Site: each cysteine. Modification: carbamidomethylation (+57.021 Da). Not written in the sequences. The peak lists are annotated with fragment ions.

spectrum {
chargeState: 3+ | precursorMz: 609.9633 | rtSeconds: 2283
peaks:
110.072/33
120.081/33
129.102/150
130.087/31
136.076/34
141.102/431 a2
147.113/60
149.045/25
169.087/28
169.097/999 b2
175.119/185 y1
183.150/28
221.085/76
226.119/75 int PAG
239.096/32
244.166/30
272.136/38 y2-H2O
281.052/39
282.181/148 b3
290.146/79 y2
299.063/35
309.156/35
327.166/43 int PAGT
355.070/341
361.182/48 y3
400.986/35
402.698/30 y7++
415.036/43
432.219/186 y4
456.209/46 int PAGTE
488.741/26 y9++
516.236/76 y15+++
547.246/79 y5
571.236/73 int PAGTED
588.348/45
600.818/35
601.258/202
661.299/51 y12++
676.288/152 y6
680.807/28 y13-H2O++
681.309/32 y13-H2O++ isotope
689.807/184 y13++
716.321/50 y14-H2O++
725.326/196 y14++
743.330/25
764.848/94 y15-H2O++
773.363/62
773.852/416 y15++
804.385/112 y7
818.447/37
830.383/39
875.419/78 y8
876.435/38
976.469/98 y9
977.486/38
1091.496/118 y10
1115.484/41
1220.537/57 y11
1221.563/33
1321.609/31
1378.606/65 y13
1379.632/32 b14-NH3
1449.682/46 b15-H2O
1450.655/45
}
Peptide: PALPAGTEDTAKEDAAN[Deamidated]R
Conf.: 99%
Explained intensity: 71% | Bonds covered: 16 of 17 | Protein's organism: Homo sapiens | Observed mass: 1826.868 Da | Stretches of unproven order: P1-A2

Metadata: The sample was taken from Homo sapiens. Experimental condition: clinical group: histologically normal; time: adult; material: urinary bladder; extract: SDS-PAGE gel protein fractionation; method: gel fractionation, LTQ Orbitrap Elite; fraction: 10. enzyme=trypsin. Dissociation method: HCD.